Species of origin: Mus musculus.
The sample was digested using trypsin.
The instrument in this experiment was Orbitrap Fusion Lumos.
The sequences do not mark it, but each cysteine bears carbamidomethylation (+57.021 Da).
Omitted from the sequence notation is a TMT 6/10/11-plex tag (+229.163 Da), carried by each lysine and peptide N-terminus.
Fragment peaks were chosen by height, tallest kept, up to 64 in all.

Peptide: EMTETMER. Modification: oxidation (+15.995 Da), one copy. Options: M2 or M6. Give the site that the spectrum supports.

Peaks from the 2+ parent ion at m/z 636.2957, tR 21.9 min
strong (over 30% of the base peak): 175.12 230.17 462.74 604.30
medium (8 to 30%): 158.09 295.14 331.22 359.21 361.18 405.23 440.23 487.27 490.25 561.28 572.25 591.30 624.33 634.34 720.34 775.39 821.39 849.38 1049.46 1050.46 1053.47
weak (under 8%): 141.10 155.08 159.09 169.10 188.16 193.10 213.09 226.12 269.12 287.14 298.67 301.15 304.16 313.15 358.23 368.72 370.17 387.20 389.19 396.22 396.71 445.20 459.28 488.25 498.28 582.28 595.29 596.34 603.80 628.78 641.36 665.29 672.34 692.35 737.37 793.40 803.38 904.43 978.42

The answer is M6, corresponding to EMTETM[+15.9949]ER. The ions b3 at 591.30, b4 at 720.34 and b5 at 821.39 fit M6 and not M2.

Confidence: 0.99
Interpreted peaks:
175.12 → y1
304.16 → y2
359.21 → b1
490.25 → b2
591.30 → b3
720.34 → b4
821.39 → b5
158.09 → y1-17
287.14 → y2-17
387.20 → y3-64
488.25 → y4-64
849.38 → y7-64
803.38 → b5-18
904.43 → b6-64
331.22 → a1
692.35 → a4
793.40 → a5
604.30 → precursor-64^2
230.17 → whole tag